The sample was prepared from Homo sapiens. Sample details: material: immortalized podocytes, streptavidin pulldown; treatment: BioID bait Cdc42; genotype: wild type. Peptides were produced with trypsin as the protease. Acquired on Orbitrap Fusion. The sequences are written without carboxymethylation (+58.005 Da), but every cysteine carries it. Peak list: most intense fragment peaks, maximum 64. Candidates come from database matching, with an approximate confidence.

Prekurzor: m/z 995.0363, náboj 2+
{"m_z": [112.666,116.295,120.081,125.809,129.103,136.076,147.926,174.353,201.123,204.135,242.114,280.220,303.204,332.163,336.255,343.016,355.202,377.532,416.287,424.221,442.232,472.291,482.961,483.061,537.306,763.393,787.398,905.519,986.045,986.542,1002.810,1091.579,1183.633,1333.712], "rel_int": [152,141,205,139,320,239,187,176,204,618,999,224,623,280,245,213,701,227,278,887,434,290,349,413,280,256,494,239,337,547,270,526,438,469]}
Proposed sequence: (fo)-NVLSLTNKGEVFNELVGK (fairly confident)
PTMs: formylation on the N-terminus | Elemental formula: C88H145N23O29 | Monoisotopic mass: 1988.0579 Da | Intensity explained: 69% | Bonds covered: 10 of 17 | Protein: Integrin beta-1 (ITGB1, P05556) | Position in protein: 221-238
Peak labels:
y2 +GK: 204.135
y3 +V: 303.204
y4 +L: 416.287
y8: 905.519
y10 +GE: 1091.579
y12 +NK: 1333.712
b2 +(fo)-NV: 242.114
b3 +L: 355.202
b4 +S: 442.232
b11: 1183.633
b14^2 +FNE: 787.398
y1-18: 129.103
b4-18: 424.221
b5-18: 537.306
p-18^2: 986.045
internal LS: 201.123
imm(F): 120.081
p-18^2 13C: 986.542